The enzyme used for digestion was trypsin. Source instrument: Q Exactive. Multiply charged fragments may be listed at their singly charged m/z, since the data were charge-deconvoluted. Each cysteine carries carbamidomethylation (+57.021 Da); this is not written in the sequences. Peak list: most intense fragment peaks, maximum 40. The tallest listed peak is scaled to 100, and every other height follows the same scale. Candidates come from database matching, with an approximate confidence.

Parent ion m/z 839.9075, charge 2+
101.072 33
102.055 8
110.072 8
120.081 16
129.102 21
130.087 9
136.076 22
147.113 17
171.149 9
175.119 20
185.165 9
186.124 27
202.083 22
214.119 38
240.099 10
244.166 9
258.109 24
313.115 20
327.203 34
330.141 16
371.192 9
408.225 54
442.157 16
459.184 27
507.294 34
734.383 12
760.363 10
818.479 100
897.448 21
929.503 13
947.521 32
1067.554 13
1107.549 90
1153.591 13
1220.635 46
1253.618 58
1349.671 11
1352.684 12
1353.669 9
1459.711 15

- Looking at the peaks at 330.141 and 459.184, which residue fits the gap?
  The distance between the peaks is 129.043, which fits the residue mass of glutamate (E), 129.043.

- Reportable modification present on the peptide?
  No modification to report.

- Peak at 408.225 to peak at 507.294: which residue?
  Observed difference: 99.069. Matching residue: valine (V). Residue mass: 99.068.

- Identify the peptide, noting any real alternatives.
  SNQELCEPTIVGGFK
Estimated confidence: 99%

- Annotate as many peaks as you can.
  147.11 y1 | 408.23 y4 | 507.29 y5 | 818.48 y8 | 947.52 y9 | 1107.55 y10 | 1220.64 y11 | 1349.67 y12 | 202.08 b2 | 330.14 b3 | 459.18 b4 | 129.10 y1-H2O | 130.09 y1-NH3 | 929.50 y9-H2O | 313.12 b3-NH3 | 442.16 b4-NH3 | 214.12 VGG internal | 240.10 QE-H2O internal | 258.11 QE internal | 327.20 IVGG internal | 371.19 QEL internal | 101.07 imm(Q) | 102.06 imm(E) | 120.08 imm(F)

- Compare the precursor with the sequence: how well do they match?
  The expected m/z is 839.9089, making the error -1.7 ppm.

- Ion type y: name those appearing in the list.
  y1, y4, y5, y8, y9, y10, y11 and y12.